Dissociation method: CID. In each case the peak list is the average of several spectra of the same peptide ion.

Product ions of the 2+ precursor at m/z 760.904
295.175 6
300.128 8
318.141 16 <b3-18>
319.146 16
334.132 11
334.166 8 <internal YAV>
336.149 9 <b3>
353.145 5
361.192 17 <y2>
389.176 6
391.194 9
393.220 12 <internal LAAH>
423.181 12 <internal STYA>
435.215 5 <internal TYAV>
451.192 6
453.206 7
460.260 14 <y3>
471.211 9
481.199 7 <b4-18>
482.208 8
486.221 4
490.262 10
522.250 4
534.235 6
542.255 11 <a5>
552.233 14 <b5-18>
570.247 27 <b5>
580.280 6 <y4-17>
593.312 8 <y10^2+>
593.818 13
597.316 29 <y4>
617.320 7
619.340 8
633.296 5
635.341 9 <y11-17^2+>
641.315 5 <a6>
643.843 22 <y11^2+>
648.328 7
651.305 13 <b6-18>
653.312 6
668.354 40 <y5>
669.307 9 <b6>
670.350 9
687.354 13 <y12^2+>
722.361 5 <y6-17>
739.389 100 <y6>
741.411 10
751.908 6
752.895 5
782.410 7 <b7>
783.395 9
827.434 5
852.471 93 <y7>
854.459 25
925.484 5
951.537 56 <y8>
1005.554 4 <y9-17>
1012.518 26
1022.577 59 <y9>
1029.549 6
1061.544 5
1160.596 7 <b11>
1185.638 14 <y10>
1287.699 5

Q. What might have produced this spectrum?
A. FSTYAVLAAHVWR (prob. 99%)